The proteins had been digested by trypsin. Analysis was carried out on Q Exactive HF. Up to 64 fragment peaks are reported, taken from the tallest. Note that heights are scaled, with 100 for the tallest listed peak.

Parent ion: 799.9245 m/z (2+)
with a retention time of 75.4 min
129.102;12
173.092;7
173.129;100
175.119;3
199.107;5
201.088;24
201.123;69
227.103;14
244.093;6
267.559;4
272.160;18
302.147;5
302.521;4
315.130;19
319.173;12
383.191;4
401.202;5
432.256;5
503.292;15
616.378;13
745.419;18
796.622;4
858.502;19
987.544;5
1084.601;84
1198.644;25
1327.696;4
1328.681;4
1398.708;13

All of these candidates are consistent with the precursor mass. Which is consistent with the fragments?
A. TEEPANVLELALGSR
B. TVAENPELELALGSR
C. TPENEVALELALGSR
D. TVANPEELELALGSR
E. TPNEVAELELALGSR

The answer is B. b and y ions matched in the spectrum: 7 for A, 14 for B, 8 for C, 12 for D and 9 for E.

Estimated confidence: confident, 99%
Fragment matches: 173.092 = int(AE-CO), 173.129 = a2, 175.119 = y1, 199.107 = int(PE-CO), 201.088 = int(AE), 201.123 = b2, 227.103 = int(PE), 244.093 = int(EN), 272.160 = b3, 302.147 = y3-NH3, 315.130 = int(AEN), 319.173 = y3, 383.191 = b4-H2O, 401.202 = b4, 432.256 = y4, 503.292 = y5, 616.378 = y6, 745.419 = y7, 858.502 = y8, 987.544 = y9, 1084.601 = y10, 1198.644 = y11, 1327.696 = y12